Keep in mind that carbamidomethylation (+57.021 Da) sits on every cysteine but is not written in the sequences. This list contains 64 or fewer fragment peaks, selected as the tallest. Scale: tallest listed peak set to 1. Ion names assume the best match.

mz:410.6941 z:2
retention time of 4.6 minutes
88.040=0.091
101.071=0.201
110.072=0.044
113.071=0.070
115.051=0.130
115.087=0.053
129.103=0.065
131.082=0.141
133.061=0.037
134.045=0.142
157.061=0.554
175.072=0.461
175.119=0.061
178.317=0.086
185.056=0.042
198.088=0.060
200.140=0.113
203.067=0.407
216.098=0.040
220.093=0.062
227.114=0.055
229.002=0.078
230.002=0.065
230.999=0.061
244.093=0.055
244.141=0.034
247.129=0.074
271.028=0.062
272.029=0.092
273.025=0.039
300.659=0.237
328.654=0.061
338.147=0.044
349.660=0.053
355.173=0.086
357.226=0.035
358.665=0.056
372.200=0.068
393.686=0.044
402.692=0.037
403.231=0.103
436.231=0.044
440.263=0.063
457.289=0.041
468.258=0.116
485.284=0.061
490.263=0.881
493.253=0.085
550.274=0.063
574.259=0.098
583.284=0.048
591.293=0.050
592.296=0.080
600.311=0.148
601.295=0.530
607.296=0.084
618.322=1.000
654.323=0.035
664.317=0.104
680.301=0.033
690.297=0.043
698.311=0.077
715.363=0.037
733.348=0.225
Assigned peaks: y1 +D 134.045, y2 +L 247.129, y3 +R 403.231, y4 +S 490.263, y5 +Q 618.322, y6 +D 733.348, b2 +SD 203.067, b5 +QSR 574.259, y5-H2O 600.311, y5-NH3 601.295, y5-H2O++ 300.659, y6-NH3++ 358.665, b2-H2O 185.056, a2 175.072, internal QS-H2O 198.088, internal QS 216.098, internal DQ 244.093, internal SR 244.141, internal SRL 357.226, internal QSR 372.200, internal QSRL 485.284, immonium D 88.040, immonium Q 101.071
Assignment: SDQSRLD (confident, 99%)
Precursor mass error: +1.7 ppm
Intensity explained: 61%
Cleavages seen: 6 of 6
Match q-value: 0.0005
Taxon: Homo sapiens
Observed mass: 819.374 Da
Stretches of unproven order: none

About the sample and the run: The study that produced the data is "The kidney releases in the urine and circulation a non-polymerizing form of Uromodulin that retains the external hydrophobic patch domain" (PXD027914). Sample from Homo sapiens. Digestion protease: trypsin. These are HCD spectra.